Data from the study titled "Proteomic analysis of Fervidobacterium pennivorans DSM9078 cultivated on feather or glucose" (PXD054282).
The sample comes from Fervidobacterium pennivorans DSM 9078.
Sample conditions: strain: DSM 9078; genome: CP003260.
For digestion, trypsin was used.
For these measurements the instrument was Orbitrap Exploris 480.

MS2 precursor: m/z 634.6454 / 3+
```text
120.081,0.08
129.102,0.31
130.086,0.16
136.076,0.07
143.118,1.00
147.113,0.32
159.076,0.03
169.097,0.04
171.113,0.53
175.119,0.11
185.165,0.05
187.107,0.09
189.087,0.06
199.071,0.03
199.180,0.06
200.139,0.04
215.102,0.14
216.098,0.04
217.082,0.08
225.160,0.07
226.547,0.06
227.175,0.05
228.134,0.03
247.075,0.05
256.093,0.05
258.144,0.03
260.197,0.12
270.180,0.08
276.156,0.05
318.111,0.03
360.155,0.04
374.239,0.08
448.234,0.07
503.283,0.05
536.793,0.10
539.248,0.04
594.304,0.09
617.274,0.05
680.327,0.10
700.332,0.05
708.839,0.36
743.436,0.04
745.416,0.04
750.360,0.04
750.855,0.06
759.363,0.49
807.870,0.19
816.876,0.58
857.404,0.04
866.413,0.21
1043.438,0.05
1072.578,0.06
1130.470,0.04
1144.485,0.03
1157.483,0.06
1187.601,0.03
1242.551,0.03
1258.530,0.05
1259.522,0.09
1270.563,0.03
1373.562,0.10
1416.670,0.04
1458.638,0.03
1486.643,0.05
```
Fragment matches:
| m/z | ion |
|---|---|
| 129.10 | y1-H2O |
| 130.09 | y1-NH3 |
| 143.12 | a2 |
| 147.11 | y1 |
| 159.08 | TG internal |
| 171.11 | b2 |
| 187.11 | VD-CO internal |
| 189.09 | DT-CO internal |
| 199.07 | DT-H2O internal |
| 200.14 | NL-CO internal |
| 215.10 | VD internal |
| 216.10 | TGG internal |
| 217.08 | DT internal |
| 228.13 | NL internal |
| 260.20 | y2 |
| 270.18 | b3 |
| 374.24 | y3 |
| 503.28 | y4 |
| 536.79 | y9²⁺ |
| 594.30 | y10²⁺ |
| 680.33 | y12²⁺ |
| 700.33 | b14²⁺ |
| 708.84 | y13²⁺ |
| 750.36 | y14-H2O²⁺ |
| 750.86 | y14-NH3²⁺ |
| 759.36 | y14²⁺ |
| 807.87 | y15-H2O²⁺ |
| 816.88 | y15²⁺ |
| 857.40 | y16-H2O²⁺ |
| 866.41 | y16²⁺ |
| 1072.58 | y9 |
| 1187.60 | y10 |
| 1416.67 | y13 |
Top candidate: GLVDTGGDDNGRLEENLK
Confidence in the match: 0.99
PTMs: none
Elemental formula: C77H128N24O32
Precursor error: +0.9 ppm
Cleavages seen: 11 of 17
Protein match: Cytosine deaminase-like metal-dependent hydrolase (Ferpe_0759, H9UBI4)
Residues the ladder does not order: G1-L2, G7-D8, N10-E14